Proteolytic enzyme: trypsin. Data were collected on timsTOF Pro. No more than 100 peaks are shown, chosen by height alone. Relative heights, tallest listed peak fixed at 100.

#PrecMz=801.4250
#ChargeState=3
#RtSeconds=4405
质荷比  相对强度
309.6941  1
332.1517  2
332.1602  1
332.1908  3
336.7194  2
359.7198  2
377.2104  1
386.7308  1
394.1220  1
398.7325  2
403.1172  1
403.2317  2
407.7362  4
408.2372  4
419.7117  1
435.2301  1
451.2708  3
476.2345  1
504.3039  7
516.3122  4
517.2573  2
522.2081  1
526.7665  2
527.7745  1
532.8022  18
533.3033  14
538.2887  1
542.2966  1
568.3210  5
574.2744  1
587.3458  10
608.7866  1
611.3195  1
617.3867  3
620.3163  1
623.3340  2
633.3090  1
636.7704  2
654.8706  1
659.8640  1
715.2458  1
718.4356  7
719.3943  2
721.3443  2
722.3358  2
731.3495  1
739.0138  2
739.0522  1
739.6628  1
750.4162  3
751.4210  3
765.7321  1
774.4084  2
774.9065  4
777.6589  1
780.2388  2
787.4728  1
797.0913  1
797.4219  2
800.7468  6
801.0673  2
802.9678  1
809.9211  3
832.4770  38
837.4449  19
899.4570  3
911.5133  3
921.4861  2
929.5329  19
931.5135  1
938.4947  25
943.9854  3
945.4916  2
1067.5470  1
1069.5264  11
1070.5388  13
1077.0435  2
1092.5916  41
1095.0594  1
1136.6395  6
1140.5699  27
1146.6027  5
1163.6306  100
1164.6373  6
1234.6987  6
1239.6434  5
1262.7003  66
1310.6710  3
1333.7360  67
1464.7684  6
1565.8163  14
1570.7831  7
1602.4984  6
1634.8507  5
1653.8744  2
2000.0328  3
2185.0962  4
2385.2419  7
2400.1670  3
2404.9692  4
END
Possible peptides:
- RLPHLTNPYAVAMTSYALANAK (secure, 99%)
Share of listed intensity explained: 80%; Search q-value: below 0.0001; Neutral mass: 2401.253 Da; Residues the ladder does not order: R1-H4, A21-K22
Fragment matches: b10 1163.6306 | b12 1333.7360 | b11 1262.7003 | b9 1092.5916 | b7 832.4770 | y11 1140.5699 | y9 938.4947 | b8 929.5329 | y8 837.4449 | b14 1565.8163 | y10 M+1 1070.5388 | y10 1069.5264 | y6 587.3458 | b4 504.3039 | b6 718.4356 | y15 1570.7831 | a11 1234.6987 | b13 1464.7684 | b10 M+1 1164.6373 | y12 1239.6434 | b10-NH3 1146.6027 | b15-H2O 1634.8507 | y5 516.3122 | b7-H2O 2+ 407.7362 | b20 2185.0962 | b14-NH3 2+ 774.9065 | b7-H2O 2+ M+1 408.2372 | b18 2000.0328 | y13 1310.6710 | b5 617.3867 | y7 750.4162 | b8-H2O 911.5133 | b17 2+ 943.9854 | y7 M+1 751.4210 | y3 332.1908 | b16-H2O 2+ 899.4570 | y4 403.2317 | b14-H2O 2+ 774.4084 | b6 2+ 359.7198 | b11-NH3 2+ 623.3340 | y10-NH3 2+ 526.7665 | PYA internal 332.1602 | y12-H2O 2+ 611.3195 | b9-NH3 2+ 538.2887 | y12 2+ 620.3163 | PYAVAM internal 633.3090